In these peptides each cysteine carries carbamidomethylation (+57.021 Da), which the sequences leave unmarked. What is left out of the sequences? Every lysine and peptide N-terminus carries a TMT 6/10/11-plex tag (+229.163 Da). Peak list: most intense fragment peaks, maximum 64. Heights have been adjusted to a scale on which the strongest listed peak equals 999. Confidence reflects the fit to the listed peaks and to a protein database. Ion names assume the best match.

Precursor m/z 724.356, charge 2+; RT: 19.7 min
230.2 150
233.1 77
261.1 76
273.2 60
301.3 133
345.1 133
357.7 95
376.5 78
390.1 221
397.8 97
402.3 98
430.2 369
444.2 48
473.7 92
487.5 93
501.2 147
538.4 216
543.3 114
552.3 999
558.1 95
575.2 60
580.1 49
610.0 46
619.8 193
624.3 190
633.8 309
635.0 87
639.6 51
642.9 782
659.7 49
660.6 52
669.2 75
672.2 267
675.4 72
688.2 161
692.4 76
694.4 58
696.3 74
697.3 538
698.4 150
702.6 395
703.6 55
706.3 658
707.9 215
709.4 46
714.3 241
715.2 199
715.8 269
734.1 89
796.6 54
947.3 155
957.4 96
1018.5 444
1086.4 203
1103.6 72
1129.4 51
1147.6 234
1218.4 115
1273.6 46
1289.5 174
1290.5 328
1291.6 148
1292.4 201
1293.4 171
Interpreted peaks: 345.1 -> y2 +YY; 734.1 -> y5 +PYE; 947.3 -> y7 +GR; 1018.5 -> y8 +A; 1147.6 -> y9 +E; 301.3 -> b1 +A; 430.2 -> b2 +E; 501.2 -> b3 +A; 558.1 -> b4 +G; 714.3 -> b5 +R; 357.7 -> b5^2; 1103.6 -> b8 +PYE; 552.3 -> b8^2; 633.8 -> b9^2 +Y; 1129.4 -> y9-H2O; 696.3 -> b5-H2O; 697.3 -> b5-NH3; 957.4 -> b7-NH3; 1086.4 -> b8-NH3; 273.2 -> a1; 402.3 -> a2; 698.4 -> b5-NH3+i
Peptide candidates:
1) AEAGRPYEYY | high
Formula: C64[13C]4H95N14[15N]O20; Calculated mass: 1446.6982 Da; Share of listed intensity explained: 42%; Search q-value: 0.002; Protein match: Ephrin-B1 (EFNB1, P98172); Residues: 67-76; Protein's organism: Homo sapiens; Cleavage: one end was not made by the enzyme

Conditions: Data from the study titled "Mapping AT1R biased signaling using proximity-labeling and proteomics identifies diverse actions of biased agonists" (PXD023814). Sampled organism(s): Homo sapiens. The sample: material: cells (streptavidin-enriched proximity-labeled proteins); genotype: doxycycline-inducible AT1R-APEX overexpression; extract: biotin-streptavidin enrichment; method: TMT multiplexed labeling, Orbitrap. The enzyme used for digestion was trypsin. Fragmentation was done with CID. Fragment tolerance: 0.5 m/z.